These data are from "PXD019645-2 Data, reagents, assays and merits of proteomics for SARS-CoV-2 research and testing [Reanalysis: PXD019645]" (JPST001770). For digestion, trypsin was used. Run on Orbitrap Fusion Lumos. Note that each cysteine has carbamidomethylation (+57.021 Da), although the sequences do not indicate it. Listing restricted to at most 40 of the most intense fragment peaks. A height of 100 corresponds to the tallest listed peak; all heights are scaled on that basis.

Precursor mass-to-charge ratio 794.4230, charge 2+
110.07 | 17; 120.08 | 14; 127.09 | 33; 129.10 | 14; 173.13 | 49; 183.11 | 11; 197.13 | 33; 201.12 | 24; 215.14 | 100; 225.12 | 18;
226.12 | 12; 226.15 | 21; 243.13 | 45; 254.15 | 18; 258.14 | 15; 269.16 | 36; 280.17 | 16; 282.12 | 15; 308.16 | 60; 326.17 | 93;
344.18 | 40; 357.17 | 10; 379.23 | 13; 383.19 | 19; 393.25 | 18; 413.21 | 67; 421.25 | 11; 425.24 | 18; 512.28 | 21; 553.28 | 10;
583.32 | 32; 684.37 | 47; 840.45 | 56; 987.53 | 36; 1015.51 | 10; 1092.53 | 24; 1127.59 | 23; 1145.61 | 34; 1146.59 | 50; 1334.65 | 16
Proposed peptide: EITVGTFGVTAVSGHI, 50% / ELTVGTFGVTAVSGHI, 50%
Neutral mass: 1586.831 Da
Peak annotations for the first candidate:
- 110.07: immonium H
- 120.08: immonium F
- 173.13: internal TV-CO
- 183.11: internal TV-H2O
- 201.12: internal TV
- 215.14: a2
- 225.12: b2-H2O
- 243.13: b2
- 258.14: internal TVG
- 269.16: y2
- 282.12: internal SGH
- 326.17: b3-H2O
- 344.18: b3
- 413.21: y4
- 425.24: b4-H2O
- 512.28: y5
- 583.32: y6
- 684.37: y7
- 840.45: y9
- 987.53: y10
- 1127.59: y12-H2O